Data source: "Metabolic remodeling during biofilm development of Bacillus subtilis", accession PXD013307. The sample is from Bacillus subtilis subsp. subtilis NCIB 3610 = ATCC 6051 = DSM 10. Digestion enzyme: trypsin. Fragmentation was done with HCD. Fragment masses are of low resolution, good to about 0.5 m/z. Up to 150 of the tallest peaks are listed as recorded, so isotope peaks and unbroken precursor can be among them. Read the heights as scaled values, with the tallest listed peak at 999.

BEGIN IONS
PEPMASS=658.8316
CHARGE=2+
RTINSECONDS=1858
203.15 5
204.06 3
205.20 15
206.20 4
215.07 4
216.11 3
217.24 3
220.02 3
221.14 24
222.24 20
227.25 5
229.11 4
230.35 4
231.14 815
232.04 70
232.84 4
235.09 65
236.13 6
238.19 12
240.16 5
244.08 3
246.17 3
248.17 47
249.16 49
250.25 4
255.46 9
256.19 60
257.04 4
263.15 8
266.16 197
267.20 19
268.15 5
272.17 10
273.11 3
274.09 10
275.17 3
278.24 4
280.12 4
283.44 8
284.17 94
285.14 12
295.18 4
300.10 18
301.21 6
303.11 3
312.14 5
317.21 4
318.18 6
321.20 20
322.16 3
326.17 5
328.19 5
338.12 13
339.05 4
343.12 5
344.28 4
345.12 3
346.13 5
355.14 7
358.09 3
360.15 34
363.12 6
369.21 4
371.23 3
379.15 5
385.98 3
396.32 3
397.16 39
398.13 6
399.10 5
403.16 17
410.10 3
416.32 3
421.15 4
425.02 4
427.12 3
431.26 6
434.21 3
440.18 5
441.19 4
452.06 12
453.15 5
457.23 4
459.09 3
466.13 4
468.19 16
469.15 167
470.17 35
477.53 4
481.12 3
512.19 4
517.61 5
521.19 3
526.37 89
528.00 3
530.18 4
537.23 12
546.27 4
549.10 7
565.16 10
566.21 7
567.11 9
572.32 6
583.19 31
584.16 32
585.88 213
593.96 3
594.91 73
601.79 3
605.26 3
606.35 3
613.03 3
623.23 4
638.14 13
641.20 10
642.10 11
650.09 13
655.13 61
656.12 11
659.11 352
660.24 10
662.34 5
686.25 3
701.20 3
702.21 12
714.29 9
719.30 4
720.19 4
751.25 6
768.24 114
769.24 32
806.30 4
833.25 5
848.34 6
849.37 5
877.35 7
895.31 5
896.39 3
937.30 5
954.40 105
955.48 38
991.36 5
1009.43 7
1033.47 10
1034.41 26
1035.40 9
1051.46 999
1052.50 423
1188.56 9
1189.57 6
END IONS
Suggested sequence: KHPWLADMYR - 0.99
Mods: none
Mass error: -0.7 ppm
Bonds covered: 7 of 9
Protein: S-alkylcysteine N-acetyltransferase (snaA, O34350)
Stretches of unproven order: M8-R10
Matched peaks: 248.17: b2-H2O; 249.16: b2-NH3; 266.16: b2; 469.15: y3; 470.17: y3 isotope; 526.37: y8++; 584.16: y4; 585.88: y9-H2O++; 594.91: y9++; 655.13: y5; 656.12: y5 isotope; 768.24: y6; 769.24: y6 isotope; 954.40: y7; 955.48: y7 isotope; 1034.41: y8-NH3; 1035.40: y8-NH3 isotope; 1051.46: y8; 1052.50: y8 isotope